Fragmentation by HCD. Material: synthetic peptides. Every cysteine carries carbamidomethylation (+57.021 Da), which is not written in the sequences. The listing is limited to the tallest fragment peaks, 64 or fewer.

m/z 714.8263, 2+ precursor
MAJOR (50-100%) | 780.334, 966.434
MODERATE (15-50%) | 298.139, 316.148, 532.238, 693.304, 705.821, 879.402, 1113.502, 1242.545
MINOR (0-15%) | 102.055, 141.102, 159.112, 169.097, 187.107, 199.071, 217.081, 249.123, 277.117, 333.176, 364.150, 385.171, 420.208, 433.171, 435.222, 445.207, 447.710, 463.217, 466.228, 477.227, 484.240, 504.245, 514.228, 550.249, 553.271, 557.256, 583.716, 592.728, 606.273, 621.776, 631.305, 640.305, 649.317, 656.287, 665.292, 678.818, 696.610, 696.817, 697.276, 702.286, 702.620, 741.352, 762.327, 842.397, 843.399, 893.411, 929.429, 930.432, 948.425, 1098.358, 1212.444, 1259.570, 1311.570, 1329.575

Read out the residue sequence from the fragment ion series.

The uncharged mass of the precursor at m/z 714.8263 (2+) is 1427.638 Da.

y fragments, read from the C-terminus, starting with one water and one proton (19.018):
y ion 333.176: +314.158 = a gap, perhaps K + W
y ion 420.208: +87.032 = S
y ion 477.227: +57.019 = G
y ion 606.273: +129.046 = E
y ion 693.304: +87.031 = S
y ion 780.334: +87.030 = S
y ion 879.402: +99.068 = V
y ion 966.434: +87.032 = S
y ion 1113.502: +147.068 = F
y ion 1242.545: +129.043 = E
y ion 1329.575: +87.030 = S
Step from the last y ion to MH+: 99.07 = V

The b series goes from the N-terminus, and its starting value is a proton (1.007):
b2 187.107: +186.100 = a gap, perhaps S + V
b3 316.148: +129.041 = E
b4 463.217: +147.069 = F
b5 550.249: +87.032 = S
b6 649.317: +99.068 = V

Together the steps give VSEFSVSSEGS<gap 314.158>, with each open stretch written as its mass.

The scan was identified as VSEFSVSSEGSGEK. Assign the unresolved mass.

Gap 314.158 -> GEK (314.159)
Peptide mass: 1427.642 Da (calculated).

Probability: 99%
Explained peaks: {"y8": 780.33, "y10": 966.43, "y11": 1113.50, "y9": 879.40, "b3-H2O": 298.14, "y7": 693.30, "y12": 1242.55, "p-H2O++": 705.82, "b3": 316.15, "b5-H2O": 532.24, "y13": 1329.58, "b2": 187.11, "b4": 463.22, "a4": 435.22, "b2-H2O": 169.10, "SEF internal": 364.15, "b6-H2O": 631.31, "y5": 477.23, "b5": 550.25, "y13++": 665.29, "y6": 606.27, "a2": 159.11, "b4-H2O": 445.21, "b6": 649.32, "y11++": 557.26, "EF internal": 277.12, "SE internal": 217.08, "y12++": 621.78, "y10-H2O": 948.43, "y8-H2O": 762.33, "EF-CO internal": 249.12, "y3": 333.18, "immonium E": 102.06, "y13-H2O++": 656.29, "y4": 420.21, "SE-H2O internal": 199.07, "y13-H2O": 1311.57}